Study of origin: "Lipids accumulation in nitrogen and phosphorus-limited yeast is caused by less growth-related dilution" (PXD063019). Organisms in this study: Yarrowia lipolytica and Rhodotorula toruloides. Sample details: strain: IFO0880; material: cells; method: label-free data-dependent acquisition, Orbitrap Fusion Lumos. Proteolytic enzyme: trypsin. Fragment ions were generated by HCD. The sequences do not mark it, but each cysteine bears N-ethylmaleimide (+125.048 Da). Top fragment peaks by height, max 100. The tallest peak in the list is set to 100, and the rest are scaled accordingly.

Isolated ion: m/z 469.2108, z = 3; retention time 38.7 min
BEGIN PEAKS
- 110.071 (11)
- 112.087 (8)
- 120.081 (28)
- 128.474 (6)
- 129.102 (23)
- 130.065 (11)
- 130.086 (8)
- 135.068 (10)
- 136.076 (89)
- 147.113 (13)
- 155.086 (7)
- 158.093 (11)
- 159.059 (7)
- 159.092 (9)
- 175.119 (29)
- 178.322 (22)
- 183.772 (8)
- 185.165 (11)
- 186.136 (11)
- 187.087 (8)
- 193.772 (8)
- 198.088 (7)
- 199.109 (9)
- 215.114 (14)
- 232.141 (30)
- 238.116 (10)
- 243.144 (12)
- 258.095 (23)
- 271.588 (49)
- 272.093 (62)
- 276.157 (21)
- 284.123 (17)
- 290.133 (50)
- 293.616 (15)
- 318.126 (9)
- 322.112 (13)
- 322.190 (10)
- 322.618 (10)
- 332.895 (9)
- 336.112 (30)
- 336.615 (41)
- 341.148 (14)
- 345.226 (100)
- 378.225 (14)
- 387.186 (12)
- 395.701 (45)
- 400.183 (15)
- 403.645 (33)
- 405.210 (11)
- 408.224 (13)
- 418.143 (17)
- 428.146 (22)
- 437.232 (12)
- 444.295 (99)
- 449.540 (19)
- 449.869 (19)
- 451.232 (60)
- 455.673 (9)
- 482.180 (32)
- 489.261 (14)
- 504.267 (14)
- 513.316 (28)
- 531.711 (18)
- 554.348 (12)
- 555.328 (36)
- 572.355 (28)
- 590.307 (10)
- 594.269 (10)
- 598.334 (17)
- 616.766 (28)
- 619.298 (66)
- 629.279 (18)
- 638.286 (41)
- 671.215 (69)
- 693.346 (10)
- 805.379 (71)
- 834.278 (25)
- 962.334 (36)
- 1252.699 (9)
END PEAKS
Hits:
1. GRFQEYQVIGR plus an iron(III) ion in place of three protons (+52.911 Da), site not determined 0.90
Assignments: 175.119 y1 +R, 232.141 y2 +G, 345.226 y3 +I, 444.295 y4 +V, 572.355 y5 +Q, 489.261 b4, 671.215 b5 +E[Cation:Fe], 336.112 b5 2+, 834.278 b6 +Y, 962.334 b7 +Q, 158.093 y1-NH3, 215.114 y2-NH3, 555.328 y5-NH3, 186.136 a2, 112.087 R-NH3 immonium, 120.081 F immonium, 136.076 Y immonium